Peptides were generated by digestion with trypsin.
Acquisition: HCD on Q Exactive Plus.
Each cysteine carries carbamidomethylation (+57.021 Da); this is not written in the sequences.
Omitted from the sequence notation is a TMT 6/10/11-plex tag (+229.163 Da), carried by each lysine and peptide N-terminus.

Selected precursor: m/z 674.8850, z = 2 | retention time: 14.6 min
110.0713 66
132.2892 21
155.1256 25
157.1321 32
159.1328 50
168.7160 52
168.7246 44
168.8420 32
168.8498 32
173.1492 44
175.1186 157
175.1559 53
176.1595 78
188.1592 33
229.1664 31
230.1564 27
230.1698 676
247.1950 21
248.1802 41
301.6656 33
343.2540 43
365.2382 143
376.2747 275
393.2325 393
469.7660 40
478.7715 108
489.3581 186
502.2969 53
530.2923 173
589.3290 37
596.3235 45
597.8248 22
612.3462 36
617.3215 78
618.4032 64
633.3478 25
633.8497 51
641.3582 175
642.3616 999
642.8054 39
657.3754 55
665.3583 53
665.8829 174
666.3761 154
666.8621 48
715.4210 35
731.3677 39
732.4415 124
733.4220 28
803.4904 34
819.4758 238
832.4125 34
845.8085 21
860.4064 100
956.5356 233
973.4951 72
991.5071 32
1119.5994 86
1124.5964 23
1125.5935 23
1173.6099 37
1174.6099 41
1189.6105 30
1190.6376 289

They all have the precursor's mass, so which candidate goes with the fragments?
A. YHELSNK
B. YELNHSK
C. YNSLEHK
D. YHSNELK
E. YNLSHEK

Best fit: D
b and y ions with a match: 7 for A, 5 for B, 5 for C, 13 for D and 5 for E.

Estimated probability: 0.99
Explained peaks:
- 376.2747: y(1)
- 489.3581: y(2)
- 618.4032: y(3)
- 732.4415: y(4)
- 819.4758: y(5)
- 956.5356: y(6)
- 478.7715: y(6)++
- 393.2325: b(1)
- 530.2923: b(2)
- 617.3215: b(3)
- 731.3677: b(4)
- 860.4064: b(5)
- 973.4951: b(6)
- 715.4210: y(4)-NH3
- 469.7660: y(6)-H2O++
- 365.2382: a(1)
- 502.2969: a(2)
- 589.3290: a(3)
- 832.4125: a(5)
- 665.8829: prec-H2O++
- 666.3761: prec-NH3++
- 110.0713: immonium H
- 230.1698: cleaved tag